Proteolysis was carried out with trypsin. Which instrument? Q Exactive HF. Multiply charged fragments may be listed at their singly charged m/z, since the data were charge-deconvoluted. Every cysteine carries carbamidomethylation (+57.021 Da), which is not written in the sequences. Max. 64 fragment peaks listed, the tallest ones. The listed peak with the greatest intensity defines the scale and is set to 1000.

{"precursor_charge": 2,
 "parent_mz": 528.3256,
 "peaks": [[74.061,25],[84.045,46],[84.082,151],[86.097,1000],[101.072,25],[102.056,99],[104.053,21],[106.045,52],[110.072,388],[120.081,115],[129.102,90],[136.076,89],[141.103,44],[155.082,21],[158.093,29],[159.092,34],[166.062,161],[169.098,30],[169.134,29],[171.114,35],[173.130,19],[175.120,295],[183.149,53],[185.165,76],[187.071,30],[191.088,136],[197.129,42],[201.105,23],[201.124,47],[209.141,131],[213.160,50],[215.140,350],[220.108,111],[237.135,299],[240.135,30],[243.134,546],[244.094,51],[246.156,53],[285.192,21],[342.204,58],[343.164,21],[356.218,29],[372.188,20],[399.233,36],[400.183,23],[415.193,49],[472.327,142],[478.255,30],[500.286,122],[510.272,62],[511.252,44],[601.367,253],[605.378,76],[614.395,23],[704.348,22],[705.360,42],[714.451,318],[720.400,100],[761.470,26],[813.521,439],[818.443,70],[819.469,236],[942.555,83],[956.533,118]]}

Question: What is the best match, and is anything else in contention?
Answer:
1. LEVLELIAR | confident

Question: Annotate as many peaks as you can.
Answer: {"immonium E-H2O": 84.045, "immonium L/I": 86.097, "immonium E": 102.056, "y1-NH3": 158.093, "y1": 175.120, "internal VL-CO": 185.165, "internal VL": 213.160, "a2": 215.140, "b2": 243.134, "y2": 246.156, "b3": 342.204, "internal LEL": 356.218, "y4": 472.327, "y5": 601.367, "y6": 714.451, "y7": 813.521, "y8": 942.555}

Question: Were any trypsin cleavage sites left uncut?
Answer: None.